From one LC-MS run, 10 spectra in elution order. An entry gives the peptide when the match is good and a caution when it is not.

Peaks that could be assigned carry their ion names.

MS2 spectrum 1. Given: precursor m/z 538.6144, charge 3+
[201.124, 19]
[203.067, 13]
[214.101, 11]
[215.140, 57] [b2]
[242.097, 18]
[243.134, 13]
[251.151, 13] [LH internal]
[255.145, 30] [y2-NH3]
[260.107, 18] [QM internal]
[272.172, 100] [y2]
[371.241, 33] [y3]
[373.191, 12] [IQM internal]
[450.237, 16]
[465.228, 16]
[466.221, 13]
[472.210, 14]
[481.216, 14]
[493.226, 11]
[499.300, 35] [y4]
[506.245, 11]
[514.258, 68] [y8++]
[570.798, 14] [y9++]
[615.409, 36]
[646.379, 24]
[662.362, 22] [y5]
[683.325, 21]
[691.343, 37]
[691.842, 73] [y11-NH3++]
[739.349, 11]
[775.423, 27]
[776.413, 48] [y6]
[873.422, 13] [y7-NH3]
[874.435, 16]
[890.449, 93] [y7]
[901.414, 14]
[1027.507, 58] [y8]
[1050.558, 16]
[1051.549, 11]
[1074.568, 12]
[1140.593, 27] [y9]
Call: TIQMLHNNYQVPR (99%)
Monoisotopic mass: 1612.8144 Da
Intensity explained: 64%
Bond coverage: 9 of 12
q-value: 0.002

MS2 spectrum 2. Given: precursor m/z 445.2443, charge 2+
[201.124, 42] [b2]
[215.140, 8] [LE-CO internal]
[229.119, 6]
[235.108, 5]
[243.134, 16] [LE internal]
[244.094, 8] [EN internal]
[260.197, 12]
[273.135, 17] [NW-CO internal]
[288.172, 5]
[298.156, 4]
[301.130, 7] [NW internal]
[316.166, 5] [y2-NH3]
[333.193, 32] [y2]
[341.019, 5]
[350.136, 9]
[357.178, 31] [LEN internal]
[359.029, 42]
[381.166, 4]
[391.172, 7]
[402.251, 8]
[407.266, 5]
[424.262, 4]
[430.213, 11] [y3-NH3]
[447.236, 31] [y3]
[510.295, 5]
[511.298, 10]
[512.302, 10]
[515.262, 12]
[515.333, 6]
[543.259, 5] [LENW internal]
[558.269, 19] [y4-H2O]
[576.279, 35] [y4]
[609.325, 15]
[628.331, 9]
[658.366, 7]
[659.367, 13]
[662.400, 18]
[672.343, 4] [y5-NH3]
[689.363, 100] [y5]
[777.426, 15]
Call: SLLENWK (98%)
Monoisotopic mass: 888.4705 Da
Intensity explained: 61%
Bond coverage: 4 of 6
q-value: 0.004
Protein match: Arylphorin (LOC113516268, Q24995)
Protein's organism: Galleria mellonella

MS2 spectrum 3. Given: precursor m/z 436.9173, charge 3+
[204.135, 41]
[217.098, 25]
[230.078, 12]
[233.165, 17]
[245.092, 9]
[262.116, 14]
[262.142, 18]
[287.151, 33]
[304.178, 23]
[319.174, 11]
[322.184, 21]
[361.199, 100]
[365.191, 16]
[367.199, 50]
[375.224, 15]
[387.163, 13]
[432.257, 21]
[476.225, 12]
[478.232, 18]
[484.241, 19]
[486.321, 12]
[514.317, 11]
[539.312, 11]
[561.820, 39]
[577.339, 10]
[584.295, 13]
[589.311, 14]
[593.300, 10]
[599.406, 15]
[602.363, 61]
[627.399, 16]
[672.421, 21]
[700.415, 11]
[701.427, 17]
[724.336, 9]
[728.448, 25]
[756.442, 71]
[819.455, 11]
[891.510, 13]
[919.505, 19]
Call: no peptide assigned

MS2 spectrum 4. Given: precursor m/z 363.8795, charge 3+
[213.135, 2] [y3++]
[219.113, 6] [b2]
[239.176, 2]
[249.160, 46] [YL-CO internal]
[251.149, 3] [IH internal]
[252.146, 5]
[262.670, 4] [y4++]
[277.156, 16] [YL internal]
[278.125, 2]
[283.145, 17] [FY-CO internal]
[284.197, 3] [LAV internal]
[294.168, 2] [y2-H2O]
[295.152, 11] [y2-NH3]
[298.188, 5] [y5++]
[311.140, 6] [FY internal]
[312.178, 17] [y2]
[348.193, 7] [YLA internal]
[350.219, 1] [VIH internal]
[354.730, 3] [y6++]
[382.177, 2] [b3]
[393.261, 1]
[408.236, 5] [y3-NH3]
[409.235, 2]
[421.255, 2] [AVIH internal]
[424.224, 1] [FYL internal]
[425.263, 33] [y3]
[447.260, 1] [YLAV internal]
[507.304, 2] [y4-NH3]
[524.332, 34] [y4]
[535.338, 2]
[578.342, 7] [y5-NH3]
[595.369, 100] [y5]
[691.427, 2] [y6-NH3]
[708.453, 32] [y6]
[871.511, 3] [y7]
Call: AFYLAVIHR (50%); else AFYIAVIHR (50%)
Mass alone cannot separate the I and L versions.

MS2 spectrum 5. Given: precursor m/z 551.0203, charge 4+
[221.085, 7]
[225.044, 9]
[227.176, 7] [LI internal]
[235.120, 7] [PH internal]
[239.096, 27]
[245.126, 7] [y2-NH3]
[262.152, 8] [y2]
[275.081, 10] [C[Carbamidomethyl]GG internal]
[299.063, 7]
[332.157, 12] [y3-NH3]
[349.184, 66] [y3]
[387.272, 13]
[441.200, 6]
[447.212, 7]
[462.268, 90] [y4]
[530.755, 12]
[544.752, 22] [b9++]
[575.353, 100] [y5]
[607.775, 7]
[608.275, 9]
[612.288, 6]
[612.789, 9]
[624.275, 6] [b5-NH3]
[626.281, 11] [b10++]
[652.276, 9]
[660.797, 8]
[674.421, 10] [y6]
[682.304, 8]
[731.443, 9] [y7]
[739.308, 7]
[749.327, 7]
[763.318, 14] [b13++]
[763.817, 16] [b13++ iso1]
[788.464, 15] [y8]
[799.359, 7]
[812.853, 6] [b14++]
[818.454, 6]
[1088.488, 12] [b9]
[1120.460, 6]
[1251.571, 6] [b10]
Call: YDKPHGWGFYC[Carbamidomethyl]GGVLISSR isolated at M+2 (99%)
Monoisotopic mass: 2198.0367 Da
Intensity explained: 71%
Bond coverage: 9 of 18
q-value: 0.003
Protein match: CLIP domain-containing serine protease (LOC113519642, A0A6J1WWN6)
Protein's organism: Galleria mellonella

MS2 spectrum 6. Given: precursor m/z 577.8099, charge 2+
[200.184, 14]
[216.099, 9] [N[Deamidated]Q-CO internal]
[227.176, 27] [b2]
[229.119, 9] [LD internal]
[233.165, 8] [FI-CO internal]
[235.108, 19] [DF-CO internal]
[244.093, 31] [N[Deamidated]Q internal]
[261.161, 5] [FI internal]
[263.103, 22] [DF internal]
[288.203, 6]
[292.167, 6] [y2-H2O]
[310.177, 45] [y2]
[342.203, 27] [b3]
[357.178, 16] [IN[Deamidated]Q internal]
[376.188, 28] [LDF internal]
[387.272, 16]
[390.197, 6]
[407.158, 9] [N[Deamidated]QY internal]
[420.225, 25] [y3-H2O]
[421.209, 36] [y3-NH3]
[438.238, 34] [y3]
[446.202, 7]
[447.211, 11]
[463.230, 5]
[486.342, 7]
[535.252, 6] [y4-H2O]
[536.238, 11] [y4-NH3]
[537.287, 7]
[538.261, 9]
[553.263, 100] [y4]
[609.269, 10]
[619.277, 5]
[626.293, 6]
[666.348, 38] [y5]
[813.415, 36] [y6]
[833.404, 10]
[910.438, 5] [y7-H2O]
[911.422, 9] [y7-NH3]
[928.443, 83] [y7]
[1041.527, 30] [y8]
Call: ILDFIN[Deamidated]QYK (98%)
Monoisotopic mass: 1153.6019 Da
Intensity explained: 85%
Bond coverage: 7 of 8
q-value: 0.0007
Protein match: Arylphorin-like (LOC113516215, A0ABM3N0F0)
Protein's organism: Galleria mellonella

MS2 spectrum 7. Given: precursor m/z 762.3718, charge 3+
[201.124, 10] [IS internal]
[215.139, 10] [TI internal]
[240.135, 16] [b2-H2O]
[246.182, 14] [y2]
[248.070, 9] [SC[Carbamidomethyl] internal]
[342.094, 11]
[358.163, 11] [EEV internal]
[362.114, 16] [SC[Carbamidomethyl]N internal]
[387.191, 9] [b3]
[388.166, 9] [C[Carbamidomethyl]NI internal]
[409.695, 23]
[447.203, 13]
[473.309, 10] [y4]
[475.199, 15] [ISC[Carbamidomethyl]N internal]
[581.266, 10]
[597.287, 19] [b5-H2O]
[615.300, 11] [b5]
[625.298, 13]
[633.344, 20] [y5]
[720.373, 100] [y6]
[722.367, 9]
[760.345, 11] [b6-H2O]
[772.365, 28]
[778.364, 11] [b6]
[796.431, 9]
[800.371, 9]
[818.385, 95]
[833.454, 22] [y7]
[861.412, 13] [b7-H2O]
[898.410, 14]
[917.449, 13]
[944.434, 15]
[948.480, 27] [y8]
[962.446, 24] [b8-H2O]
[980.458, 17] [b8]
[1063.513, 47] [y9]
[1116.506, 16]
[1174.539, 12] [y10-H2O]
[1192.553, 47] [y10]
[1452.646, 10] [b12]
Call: EKEEVYTTIEDDISC[Carbamidomethyl]NIVK (75%)

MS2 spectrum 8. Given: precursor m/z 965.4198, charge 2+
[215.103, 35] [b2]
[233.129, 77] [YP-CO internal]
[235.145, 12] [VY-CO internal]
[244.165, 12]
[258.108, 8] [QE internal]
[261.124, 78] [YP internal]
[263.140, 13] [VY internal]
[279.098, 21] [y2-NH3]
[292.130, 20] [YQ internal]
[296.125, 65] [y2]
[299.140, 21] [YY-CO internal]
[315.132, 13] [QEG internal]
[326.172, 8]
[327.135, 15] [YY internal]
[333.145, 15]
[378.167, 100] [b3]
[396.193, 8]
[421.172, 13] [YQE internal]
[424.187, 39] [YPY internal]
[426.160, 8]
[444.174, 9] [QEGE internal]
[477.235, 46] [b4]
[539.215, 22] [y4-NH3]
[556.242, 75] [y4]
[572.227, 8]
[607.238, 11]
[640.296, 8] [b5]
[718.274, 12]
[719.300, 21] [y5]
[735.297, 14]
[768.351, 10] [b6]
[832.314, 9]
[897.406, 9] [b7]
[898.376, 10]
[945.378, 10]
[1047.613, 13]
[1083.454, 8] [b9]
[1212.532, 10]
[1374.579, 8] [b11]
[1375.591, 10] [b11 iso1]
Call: DVYVYQEGEQYPYYN (99%)
Monoisotopic mass: 1928.8105 Da
Intensity explained: 84%
Bond coverage: 10 of 14
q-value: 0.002
Protein match: Arylphorin (LOC113516268, Q24995)
Protein's organism: Galleria mellonella

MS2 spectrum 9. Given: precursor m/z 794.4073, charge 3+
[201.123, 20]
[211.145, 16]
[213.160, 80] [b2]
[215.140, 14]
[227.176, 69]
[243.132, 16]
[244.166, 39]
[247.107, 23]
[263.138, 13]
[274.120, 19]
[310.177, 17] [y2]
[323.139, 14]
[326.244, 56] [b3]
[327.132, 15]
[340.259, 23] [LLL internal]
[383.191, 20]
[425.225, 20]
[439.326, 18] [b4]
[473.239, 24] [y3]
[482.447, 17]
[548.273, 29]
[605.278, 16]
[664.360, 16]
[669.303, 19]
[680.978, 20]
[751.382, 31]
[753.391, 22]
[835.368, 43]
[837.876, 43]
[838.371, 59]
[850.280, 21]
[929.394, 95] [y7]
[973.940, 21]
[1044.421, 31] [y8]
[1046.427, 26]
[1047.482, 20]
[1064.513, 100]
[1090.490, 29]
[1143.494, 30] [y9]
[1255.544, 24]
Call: VLLLLENWKQVDPDDEYYK isolated at M+1 (45%); else VLLLLEN[Deamidated]WKQVDPDDEYYK (35%); else VLLLLENWKQ[Deamidated]VDPDDEYYK (10%)
The 1 Da shift has two readings: isotope or deamidation.

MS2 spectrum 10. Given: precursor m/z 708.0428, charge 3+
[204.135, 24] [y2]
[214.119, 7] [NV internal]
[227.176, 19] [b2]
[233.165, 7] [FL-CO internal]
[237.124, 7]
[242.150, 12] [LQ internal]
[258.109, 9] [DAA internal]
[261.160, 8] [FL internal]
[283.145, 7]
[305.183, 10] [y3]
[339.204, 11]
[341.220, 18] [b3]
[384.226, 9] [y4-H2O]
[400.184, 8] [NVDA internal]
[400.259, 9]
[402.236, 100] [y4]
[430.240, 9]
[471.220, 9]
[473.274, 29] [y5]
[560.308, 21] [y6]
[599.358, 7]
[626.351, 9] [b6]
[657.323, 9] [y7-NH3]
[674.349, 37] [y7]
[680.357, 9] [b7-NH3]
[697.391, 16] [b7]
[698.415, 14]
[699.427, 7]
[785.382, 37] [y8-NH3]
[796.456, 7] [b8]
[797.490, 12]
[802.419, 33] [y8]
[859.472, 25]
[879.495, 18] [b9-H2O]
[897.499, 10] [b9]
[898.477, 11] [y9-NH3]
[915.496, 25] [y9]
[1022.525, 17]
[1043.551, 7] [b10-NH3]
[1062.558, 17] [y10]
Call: LLNVDAAVTYFLQNSAPTGK (99%)
Monoisotopic mass: 2121.1106 Da
Intensity explained: 80%
Bond coverage: 15 of 19
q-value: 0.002

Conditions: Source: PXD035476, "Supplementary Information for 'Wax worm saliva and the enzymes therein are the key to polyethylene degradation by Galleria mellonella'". Organism: Galleria mellonella. The sample: material: saliva; time: larva; medium: beeswax. Proteins were subjected to digestion with trypsin. Measurements were performed with Q Exactive HF as the instrument.